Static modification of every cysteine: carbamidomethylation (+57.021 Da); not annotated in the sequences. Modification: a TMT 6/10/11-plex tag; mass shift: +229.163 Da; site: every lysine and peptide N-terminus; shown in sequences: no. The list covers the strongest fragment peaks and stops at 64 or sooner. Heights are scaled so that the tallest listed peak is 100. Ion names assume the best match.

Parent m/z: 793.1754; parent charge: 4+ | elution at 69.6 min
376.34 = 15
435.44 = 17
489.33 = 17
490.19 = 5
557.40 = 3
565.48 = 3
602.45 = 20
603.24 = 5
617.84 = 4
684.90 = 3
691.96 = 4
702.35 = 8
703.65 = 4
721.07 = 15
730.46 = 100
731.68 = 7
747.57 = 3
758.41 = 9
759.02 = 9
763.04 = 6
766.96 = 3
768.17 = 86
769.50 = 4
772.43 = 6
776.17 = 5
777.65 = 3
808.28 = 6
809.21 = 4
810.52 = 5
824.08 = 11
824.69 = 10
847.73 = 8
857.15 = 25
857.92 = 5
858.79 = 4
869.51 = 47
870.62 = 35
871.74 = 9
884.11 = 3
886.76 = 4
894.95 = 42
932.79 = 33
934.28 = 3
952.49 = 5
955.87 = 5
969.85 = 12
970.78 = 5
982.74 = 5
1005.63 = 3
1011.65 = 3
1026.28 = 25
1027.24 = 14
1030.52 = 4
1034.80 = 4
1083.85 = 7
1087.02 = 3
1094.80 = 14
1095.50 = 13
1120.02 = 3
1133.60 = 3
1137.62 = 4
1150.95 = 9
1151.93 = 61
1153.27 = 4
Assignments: 376.34 is y1 +K | 489.33 is y2 +L | 602.45 is y3 +I | 772.43 is y5 +AV | 869.51 is y6 +P | 435.44 is y6 2+ | 982.74 is y7 +L | 894.95 is y13 2+ | 952.49 is y14 2+ +D | 808.28 is b5 | 969.85 is b14 2+ | 1094.80 is b16 2+ +LH | 1150.95 is b17 2+ +L | 1026.28 is y15 2+ or b15 2+ | 809.21 is b5 13C
Proposed peptide: YNMGLPVDFDQYNELHLPAVILK, carrying a sodium ion in place of a proton (+21.982 Da) at an undetermined site - 90%
From protein: Rho GTPase-activating protein 1 (ARHGAP1, Q07960)
Residues: 297-319

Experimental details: Derived from Homo sapiens. Sample details: material: cell line lysate. Peptides were produced with trypsin as the protease. Run on Orbitrap Fusion, fragmented with CID. The fragment scans are low resolution (about ±0.5 m/z).